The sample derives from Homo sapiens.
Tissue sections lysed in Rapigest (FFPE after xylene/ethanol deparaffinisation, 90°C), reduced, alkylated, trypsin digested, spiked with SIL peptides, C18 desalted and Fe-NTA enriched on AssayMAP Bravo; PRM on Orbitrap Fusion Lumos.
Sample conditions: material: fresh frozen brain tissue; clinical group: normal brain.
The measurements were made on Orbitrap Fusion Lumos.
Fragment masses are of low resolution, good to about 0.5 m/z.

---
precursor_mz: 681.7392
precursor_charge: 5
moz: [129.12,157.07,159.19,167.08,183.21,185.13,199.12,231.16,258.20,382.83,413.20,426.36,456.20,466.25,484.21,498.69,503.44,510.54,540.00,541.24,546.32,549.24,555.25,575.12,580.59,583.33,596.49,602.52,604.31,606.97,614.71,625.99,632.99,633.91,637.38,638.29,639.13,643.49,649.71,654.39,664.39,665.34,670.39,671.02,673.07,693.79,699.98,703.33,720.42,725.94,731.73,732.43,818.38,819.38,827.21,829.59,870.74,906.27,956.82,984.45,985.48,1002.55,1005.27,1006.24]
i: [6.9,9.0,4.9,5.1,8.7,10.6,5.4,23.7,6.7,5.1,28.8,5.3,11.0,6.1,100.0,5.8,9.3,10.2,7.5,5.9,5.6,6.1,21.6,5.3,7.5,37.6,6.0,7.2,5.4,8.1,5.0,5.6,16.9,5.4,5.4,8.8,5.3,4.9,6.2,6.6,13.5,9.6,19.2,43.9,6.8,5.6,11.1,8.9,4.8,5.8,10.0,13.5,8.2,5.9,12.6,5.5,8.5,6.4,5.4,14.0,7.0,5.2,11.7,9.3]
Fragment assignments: no assignments
Leading candidate: unidentified
Observed mass: 3403.660 Da